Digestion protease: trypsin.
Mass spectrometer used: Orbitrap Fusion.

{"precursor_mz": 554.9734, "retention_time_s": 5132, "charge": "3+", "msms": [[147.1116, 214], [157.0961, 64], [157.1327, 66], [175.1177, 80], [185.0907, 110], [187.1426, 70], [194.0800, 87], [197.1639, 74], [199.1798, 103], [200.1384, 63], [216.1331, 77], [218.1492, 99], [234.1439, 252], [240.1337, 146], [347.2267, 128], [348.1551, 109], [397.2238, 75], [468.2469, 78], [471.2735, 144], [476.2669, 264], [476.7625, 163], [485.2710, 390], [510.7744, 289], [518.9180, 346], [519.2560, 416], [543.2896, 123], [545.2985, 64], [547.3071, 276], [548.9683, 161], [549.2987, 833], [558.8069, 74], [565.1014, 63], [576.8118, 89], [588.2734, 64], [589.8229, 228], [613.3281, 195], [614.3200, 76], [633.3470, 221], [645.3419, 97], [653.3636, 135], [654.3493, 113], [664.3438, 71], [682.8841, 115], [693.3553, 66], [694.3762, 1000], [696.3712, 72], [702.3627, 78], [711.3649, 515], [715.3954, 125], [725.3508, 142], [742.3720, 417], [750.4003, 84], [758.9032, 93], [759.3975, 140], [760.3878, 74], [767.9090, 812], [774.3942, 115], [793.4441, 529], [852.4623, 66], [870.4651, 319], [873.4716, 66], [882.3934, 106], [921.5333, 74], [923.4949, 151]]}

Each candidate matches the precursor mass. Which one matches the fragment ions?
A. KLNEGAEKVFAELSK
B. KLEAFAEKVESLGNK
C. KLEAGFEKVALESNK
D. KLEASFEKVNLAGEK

Option A.

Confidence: 99%
Annotation:
y1 147.1116
y2 234.1439
y3 347.2267
y4 476.2669
y5 547.3071
y6 694.3762
y7 793.4441
y7++ 397.2238
y8 921.5333
y11++ 589.8229
y12++ 654.3493
y13++ 711.3649
y14++ 767.9090
b4 485.2710
b6 613.3281
b7 742.3720
b8 870.4651
b10++ 558.8069
b14++ 758.9032
y2-H2O 216.1331
y12-H2O++ 645.3419
y13-H2O++ 702.3627
y14-NH3++ 759.3975
b4-NH3 468.2469
b7-NH3 725.3508
b8-H2O 852.4623
b9-NH3++ 476.7625
prec-H2O+++ 548.9683
prec-NH3+++ 549.2987
internal-FAE 348.1551